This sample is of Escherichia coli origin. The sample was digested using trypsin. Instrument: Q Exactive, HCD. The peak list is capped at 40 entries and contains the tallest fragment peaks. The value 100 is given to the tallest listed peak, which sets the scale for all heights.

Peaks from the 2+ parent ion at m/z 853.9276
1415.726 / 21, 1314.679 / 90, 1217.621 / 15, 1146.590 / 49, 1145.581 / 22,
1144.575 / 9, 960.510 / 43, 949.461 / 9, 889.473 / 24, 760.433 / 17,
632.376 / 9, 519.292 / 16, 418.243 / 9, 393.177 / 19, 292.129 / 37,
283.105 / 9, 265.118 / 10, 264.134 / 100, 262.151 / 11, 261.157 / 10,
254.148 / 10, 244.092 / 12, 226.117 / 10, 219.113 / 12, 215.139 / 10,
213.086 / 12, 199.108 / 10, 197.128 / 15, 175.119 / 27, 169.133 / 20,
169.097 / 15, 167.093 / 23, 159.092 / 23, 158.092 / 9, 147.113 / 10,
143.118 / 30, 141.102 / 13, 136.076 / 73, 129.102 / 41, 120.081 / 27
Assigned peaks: imm(Y) 136.076, int. PA-CO 141.102, y1-NH3 158.092, imm(W) 159.092, int. PA 169.097, y1 175.119, int. IT-H2O 197.128, int. TP 199.108, int. IT 215.139, y2 262.151, a2 264.134, int. YT 265.118, b2 292.129, b3 393.177, y4 418.243, y5 519.292, y6 632.376, y7 760.433, y8 889.473, y9 960.510, y10 1146.590, y11 1217.621, y12 1314.679, y13 1415.726
Rank 1: (cam)-AYTPAWAEQITGVSR (confidence 70%)